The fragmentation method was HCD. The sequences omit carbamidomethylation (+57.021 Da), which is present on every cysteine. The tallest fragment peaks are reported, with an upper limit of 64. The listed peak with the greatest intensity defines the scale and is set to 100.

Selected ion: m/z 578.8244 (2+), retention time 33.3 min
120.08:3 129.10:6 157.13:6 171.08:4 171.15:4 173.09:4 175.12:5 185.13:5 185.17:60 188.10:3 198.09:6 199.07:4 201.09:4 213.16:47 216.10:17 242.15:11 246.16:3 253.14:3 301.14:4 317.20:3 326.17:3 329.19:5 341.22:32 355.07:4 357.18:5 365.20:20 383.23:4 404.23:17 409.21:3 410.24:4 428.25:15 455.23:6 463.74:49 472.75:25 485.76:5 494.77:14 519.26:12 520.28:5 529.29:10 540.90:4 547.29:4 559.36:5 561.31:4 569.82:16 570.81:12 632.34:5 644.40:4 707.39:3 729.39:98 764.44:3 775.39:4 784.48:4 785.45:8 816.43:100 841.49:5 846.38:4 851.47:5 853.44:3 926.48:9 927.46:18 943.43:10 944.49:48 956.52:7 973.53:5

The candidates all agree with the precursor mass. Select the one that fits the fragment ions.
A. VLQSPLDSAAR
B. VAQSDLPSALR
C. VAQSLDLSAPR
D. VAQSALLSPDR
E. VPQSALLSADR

Option: A; peptide: VLQSPLDSAAR. Matched b and y ions: 15 for A, 2 for B, 2 for C, 2 for D and 3 for E.

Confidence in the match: almost certain
Assignments: y1 (175.12), y2 (246.16), y3 (317.20), y4 (404.23), y5 (519.26), y6 (632.34), y7 (729.39), y7^2 (365.20), y8 (816.43), y9 (944.49), y9^2 (472.75), y10^2 (529.29), b2 (213.16), b3 (341.22), b4 (428.25), y9-H2O (926.48), y9-NH3 (927.46), y9-H2O^2 (463.74), b4-H2O (410.24), a2 (185.17), p-H2O^2 (569.82), int(QS-CO) (188.10), int(QS-H2O) (198.09), int(QS) (216.10), int(LQ) (242.15), int(PLD) (326.17), int(LQS) (329.19)